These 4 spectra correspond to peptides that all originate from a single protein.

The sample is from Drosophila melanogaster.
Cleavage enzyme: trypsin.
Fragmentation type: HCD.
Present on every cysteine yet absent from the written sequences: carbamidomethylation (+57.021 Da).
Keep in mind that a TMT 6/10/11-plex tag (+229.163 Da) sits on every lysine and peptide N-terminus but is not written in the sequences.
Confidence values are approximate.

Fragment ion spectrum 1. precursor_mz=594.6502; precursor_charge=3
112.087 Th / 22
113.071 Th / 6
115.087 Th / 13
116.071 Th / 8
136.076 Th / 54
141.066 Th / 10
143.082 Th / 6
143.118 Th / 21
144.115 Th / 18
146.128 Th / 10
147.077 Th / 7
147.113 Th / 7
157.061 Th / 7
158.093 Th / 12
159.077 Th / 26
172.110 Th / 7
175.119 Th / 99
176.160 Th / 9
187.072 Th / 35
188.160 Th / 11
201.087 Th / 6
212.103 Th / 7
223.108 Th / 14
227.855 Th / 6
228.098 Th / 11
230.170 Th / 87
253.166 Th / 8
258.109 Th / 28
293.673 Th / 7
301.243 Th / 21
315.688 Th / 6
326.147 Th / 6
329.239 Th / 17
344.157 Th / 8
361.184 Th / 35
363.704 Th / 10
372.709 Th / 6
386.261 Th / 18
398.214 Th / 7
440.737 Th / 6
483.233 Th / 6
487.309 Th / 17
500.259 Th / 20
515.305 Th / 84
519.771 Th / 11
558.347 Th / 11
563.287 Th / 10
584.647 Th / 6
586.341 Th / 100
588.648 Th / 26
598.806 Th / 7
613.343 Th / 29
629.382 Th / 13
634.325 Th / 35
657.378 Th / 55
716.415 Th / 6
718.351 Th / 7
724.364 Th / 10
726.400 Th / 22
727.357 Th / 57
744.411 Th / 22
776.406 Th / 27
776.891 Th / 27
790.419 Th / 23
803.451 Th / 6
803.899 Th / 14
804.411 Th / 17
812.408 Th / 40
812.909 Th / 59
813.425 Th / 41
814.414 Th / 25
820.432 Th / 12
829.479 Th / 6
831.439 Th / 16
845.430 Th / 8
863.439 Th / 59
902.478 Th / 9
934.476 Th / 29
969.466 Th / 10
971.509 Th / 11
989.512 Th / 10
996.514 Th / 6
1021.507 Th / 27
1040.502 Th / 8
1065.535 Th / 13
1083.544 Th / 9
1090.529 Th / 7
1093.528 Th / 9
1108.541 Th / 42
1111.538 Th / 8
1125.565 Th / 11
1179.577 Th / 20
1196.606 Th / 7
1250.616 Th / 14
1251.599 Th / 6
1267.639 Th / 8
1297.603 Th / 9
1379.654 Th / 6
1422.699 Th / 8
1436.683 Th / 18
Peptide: VGEAASSASYLRGER (prob. 99%)
Explained peaks: 112.087 = imm. R-NH3 | 115.087 = int AA-CO | 136.076 = imm. Y | 141.066 = int AS-H2O | 143.082 = int AA | 158.093 = y1-NH3 | 159.077 = int AS | 175.119 = y1 | 187.072 = int GE | 201.087 = int EA | 230.170 = tag ion | 258.109 = int GEA | 301.243 = a1 | 315.688 = y5++ | 329.239 = b1 | 344.157 = y3-NH3 | 361.184 = y3 | 386.261 = b2 | 440.737 = y7++ | 487.309 = a3 | 500.259 = y4-NH3 | 515.305 = b3 | 519.771 = y9++ | 558.347 = a4 | 563.287 = y10++ | 586.341 = b4 | 588.648 = precursor-H2O+++ | 598.806 = y11++ | 613.343 = y5-NH3 | 629.382 = a5 | 634.325 = y12++ | 657.378 = b5 | 716.415 = a6 | 718.351 = y14-H2O++ | 726.400 = b6-H2O | 727.357 = y14++ | 744.411 = b6 | 776.406 = y6-NH3 | 803.451 = a7 | 804.411 = b14++ | 813.425 = b7-H2O | 831.439 = b7 | 863.439 = y7-NH3 | 902.478 = b8 | 934.476 = y8-NH3 | 971.509 = b9-H2O | 989.512 = b9 | 1021.507 = y9-NH3 | 1108.541 = y10-NH3 | 1125.565 = y10 | 1179.577 = y11-NH3 | 1196.606 = y11 | 1250.616 = y12-NH3 | 1267.639 = y12 | 1379.654 = y13-NH3 | 1436.683 = y14-NH3

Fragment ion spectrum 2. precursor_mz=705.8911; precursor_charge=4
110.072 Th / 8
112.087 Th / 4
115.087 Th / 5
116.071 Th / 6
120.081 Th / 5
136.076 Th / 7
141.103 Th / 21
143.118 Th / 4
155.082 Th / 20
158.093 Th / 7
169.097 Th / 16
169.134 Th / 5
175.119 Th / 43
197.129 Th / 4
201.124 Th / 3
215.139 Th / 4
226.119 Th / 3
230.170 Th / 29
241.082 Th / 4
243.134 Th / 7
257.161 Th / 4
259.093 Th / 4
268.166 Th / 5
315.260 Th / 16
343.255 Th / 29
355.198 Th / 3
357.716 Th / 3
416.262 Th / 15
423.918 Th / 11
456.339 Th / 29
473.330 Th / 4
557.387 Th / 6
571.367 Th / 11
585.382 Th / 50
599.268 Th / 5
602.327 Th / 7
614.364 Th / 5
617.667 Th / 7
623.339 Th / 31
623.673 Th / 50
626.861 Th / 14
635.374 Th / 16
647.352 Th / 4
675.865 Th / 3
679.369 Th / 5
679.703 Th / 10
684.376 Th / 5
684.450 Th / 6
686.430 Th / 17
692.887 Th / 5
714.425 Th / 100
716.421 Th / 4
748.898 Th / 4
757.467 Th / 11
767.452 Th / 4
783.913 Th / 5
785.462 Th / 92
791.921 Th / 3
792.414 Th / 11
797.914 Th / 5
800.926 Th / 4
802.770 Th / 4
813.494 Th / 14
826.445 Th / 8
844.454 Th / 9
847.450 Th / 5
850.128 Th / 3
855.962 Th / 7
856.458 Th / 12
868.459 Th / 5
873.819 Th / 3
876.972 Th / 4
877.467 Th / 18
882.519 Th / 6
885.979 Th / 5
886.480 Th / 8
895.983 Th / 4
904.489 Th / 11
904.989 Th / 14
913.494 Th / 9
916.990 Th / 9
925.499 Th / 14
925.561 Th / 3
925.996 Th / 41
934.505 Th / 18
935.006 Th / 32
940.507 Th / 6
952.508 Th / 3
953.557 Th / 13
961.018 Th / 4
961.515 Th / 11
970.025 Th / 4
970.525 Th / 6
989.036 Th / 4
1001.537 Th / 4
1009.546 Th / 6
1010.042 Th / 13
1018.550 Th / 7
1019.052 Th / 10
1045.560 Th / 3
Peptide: IIEEAPAPGLSEDLRRELGEAAVR (prob. 99%)
Explained peaks: 112.087 = imm. R-NH3 | 141.103 = int AP-CO | 155.082 = int PG | 158.093 = y1-NH3 | 169.097 = int AP | 175.119 = y1 | 201.124 = int LS | 215.139 = int IE-CO | 226.119 = int APG | 230.170 = tag ion | 241.082 = int EE-H2O | 243.134 = int IE | 257.161 = y2-NH3 | 259.093 = int EE | 268.166 = int PGL | 315.260 = a1 | 343.255 = b1 | 355.198 = int PGLS | 416.262 = y4 | 423.918 = y11+++ | 456.339 = b2 | 557.387 = a3 | 585.382 = b3 | 599.268 = int PGLSED | 602.327 = y6 | 623.339 = y17+++ | 623.673 = y17+++ iso1 | 626.861 = y11-NH3++ | 635.374 = y11++ | 679.369 = y19+++ | 679.703 = y19+++ iso1 | 684.376 = y12-NH3++ | 686.430 = a4 | 692.887 = y12++ | 714.425 = b4 | 748.898 = y13-NH3++ | 757.467 = a5 | 767.452 = b5-H2O | 785.462 = b5 | 791.921 = y14-H2O++ | 792.414 = y14-NH3++ | 800.926 = y14++ | 826.445 = y8-H2O | 844.454 = y8 | 876.972 = y16-H2O++ | 877.467 = y16-NH3++ | 882.519 = b6 | 885.979 = y16++ | 886.480 = y16++ iso1 | 925.499 = y17-H2O++ | 925.561 = a7 | 925.996 = y17-NH3++ | 934.505 = y17++ | 935.006 = y17++ iso1 | 953.557 = b7 | 961.018 = y18-H2O++ | 961.515 = y18-NH3++ | 970.025 = y18++ | 970.525 = y18++ iso1 | 1009.546 = y19-H2O++ | 1010.042 = y19-NH3++ | 1018.550 = y19++ | 1019.052 = y19++ iso1 | 1045.560 = y20-NH3++

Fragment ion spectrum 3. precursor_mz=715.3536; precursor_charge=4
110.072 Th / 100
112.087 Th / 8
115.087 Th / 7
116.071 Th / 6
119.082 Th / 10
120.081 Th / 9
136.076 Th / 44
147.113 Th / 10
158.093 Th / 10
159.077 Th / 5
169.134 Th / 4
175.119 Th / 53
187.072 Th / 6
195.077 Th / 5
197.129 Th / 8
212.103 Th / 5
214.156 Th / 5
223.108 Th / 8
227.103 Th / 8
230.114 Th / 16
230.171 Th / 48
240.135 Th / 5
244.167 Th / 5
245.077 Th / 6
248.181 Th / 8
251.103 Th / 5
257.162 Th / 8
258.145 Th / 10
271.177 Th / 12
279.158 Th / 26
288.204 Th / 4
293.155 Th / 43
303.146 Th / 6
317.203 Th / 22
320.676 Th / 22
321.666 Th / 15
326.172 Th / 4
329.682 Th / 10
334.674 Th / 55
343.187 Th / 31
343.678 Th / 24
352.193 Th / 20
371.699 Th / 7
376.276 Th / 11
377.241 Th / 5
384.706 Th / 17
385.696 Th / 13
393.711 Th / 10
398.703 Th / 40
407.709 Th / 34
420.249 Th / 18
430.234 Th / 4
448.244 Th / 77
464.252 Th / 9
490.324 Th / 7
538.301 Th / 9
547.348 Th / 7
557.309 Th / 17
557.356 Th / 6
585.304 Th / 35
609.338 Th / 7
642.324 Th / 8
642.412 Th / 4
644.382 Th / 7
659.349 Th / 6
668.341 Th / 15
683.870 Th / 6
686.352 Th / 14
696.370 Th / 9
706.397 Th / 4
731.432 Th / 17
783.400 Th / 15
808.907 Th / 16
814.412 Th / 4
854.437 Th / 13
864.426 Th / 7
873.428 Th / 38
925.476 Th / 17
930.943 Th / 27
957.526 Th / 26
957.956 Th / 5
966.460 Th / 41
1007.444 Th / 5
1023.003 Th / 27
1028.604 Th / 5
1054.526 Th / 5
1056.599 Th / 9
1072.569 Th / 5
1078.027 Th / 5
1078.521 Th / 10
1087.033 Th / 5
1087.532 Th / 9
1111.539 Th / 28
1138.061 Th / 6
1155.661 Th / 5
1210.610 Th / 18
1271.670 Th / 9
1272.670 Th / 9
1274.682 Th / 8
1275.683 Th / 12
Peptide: SMHTQLADESYRVGEAASSASYLR (prob. 99%)
Explained peaks: 110.072 = imm. H | 112.087 = imm. R-NH3 | 136.076 = imm. Y | 158.093 = y1-NH3 | 159.077 = int AS | 175.119 = y1 | 187.072 = int AD | 212.103 = int TQ-H2O | 223.108 = int SY-CO | 230.114 = int TQ | 230.171 = tag ion | 245.077 = int DE | 251.103 = int SY | 271.177 = y2-NH3 | 288.204 = y2 | 293.155 = b3++ | 317.203 = b1 | 334.674 = b4-H2O++ | 343.678 = b4++ | 398.703 = b5-H2O++ | 407.709 = b5++ | 420.249 = a2 | 430.234 = b2-H2O | 448.244 = b2 | 464.252 = b6++ | 538.301 = y4 | 557.309 = a3 | 585.304 = b3 | 609.338 = y5 | 668.341 = b4-H2O | 686.352 = b4 | 696.370 = y6 | 783.400 = y7 | 808.907 = y15++ | 814.412 = b5 | 854.437 = y8 | 864.426 = y16-H2O++ | 873.428 = y16++ | 925.476 = y9 | 930.943 = y17++ | 957.956 = y18-NH3++ | 966.460 = y18++ | 1023.003 = y19++ | 1054.526 = y10 | 1078.027 = y20-H2O++ | 1078.521 = y20-NH3++ | 1087.033 = y20++ | 1087.532 = y20++ iso1 | 1111.539 = y11 | 1210.610 = y12

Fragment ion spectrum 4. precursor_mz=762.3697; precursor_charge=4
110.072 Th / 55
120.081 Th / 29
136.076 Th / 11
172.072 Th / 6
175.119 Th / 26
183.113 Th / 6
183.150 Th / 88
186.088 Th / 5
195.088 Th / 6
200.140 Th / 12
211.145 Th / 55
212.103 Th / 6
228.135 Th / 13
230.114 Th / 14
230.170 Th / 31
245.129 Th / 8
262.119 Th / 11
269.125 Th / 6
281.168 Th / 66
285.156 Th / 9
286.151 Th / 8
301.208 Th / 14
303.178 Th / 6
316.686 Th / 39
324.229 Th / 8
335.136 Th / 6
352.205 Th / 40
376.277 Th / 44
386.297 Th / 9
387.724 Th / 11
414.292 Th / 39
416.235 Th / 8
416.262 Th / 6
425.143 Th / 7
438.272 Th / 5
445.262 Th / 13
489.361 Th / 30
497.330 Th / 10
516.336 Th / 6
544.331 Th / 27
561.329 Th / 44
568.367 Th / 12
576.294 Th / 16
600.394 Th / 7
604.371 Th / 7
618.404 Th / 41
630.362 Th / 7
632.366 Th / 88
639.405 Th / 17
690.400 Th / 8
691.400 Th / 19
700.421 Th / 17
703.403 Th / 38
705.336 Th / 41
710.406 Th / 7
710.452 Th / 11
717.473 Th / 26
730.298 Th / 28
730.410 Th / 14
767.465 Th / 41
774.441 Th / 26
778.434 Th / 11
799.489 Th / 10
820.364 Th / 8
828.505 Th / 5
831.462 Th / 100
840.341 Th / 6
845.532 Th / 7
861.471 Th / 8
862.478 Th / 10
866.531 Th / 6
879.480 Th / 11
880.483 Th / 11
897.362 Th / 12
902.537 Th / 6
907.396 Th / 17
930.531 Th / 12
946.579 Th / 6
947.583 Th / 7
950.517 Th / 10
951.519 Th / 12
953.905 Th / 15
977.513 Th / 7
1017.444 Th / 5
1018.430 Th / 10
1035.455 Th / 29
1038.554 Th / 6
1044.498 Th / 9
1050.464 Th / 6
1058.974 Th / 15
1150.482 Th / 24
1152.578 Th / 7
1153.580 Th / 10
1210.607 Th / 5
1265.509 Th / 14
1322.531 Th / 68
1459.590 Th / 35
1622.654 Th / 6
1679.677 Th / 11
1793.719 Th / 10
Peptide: AIM(+15.99)AAAGVPIINGYHGDDQSDECLQR (prob. 99%)
Explained peaks: 110.072 = imm. H | 136.076 = imm. Y | 172.072 = int NG | 175.119 = y1 | 183.150 = int PI-CO | 195.088 = int HG | 200.140 = int IN-CO | 211.145 = int PI | 228.135 = int IN | 230.170 = tag ion | 285.156 = int ING | 286.151 = y2-NH3 | 301.208 = b1 | 303.178 = y2 | 324.229 = int PII | 335.136 = int NGY | 386.297 = a2 | 414.292 = b2 | 416.262 = y3 | 425.143 = int HGDD | 438.272 = int PIIN | 497.330 = b3-CH4SO | 561.329 = b3 | 568.367 = b4-CH4SO | 576.294 = y4 | 604.371 = a4 | 632.366 = b4 | 639.405 = b5-CH4SO | 703.403 = b5 | 705.336 = y5 | 730.298 = y12++ | 767.465 = b7-CH4SO | 774.441 = b6 | 820.364 = y6 | 831.462 = b7 | 840.341 = y14++ | 866.531 = b8-CH4SO | 897.362 = y15++ | 902.537 = a8 | 907.396 = y7 | 930.531 = b8 | 953.905 = y16++ | 1017.444 = y8-H2O | 1018.430 = y8-NH3 | 1035.455 = y8 | 1050.464 = y18-NH3++ | 1058.974 = y18++ | 1150.482 = y9 | 1265.509 = y10 | 1322.531 = y11 | 1459.590 = y12 | 1622.654 = y13 | 1679.677 = y14 | 1793.719 = y15

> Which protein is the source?
GM14617p (Mccc1, Q9V9T5).

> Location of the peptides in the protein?
SMHTQLADESYRVGEAASSASYLR (64-87), VGEAASSASYLRGER (76-90), AIMAAAGVPIINGYHGDDQSDECLQR (146-171), IIEEAPAPGLSEDLRRELGEAAVR (263-286).

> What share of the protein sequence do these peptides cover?
Sequence coverage is 11% (77 of 698 residues).